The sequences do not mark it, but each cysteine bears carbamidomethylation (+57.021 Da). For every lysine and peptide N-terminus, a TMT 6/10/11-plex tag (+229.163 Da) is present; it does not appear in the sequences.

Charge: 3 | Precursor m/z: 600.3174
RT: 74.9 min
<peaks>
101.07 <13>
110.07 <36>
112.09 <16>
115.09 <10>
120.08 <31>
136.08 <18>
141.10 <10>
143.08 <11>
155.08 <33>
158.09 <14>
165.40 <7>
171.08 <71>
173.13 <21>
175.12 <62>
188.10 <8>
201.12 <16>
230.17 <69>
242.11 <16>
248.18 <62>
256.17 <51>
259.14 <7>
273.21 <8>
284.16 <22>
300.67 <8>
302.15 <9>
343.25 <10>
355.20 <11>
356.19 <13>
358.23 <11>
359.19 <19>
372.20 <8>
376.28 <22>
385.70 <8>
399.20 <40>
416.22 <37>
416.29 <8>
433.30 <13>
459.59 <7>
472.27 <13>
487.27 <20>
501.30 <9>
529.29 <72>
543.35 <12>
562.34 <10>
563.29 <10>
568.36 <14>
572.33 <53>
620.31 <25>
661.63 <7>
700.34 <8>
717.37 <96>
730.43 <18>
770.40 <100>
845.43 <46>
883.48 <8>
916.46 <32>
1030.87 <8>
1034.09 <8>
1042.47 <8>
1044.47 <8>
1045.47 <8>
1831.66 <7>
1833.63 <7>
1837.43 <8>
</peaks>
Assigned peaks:
  112.09 immonium R-NH3
  120.08 immonium F
  143.08 int(P[+15.9949]G-CO)
  155.08 int(PG)
  158.09 y1-NH3
  171.08 int(P[+15.9949]G)
  175.12 y1
  230.17 intact tag
  242.11 int(GAP[+15.9949])
  284.16 int(P[+15.9949]GI)
  302.15 y6-NH3^2
  355.20 int(AP[+15.9949]GI)
  358.23 b2
  359.19 y7^2
  399.20 y4-NH3
  416.22 y4
  472.27 b3
  501.30 a4
  529.29 b4
  563.29 y5
  620.31 y6
  700.34 y7-NH3
  717.37 y7
  770.40 b7
  845.43 y9
  883.48 b8
  916.46 y10
Call: GANGAP[+15.9949]GIAGAPGFP[+15.9949]GAR 0.75
Precursor neutral mass: 1797.930 Da

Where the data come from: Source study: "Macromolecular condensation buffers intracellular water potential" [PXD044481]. Biological source: Mus musculus. Lysis in urea, Lys-C/trypsin digestion, TMT10plex labelling, pooled, basic pH reverse-phase fractionation into 18 fractions, nanoLC-MS/MS on Q Exactive Plus, data-dependent acquisition. Sample details: material: primary lung fibroblasts; tmt channels: control, hypoosmotic, hyperosmotic, low temperature, high temperature (duplicates) mixed in one run. Protease for the digest: trypsin. The experiment used HCD for fragmentation.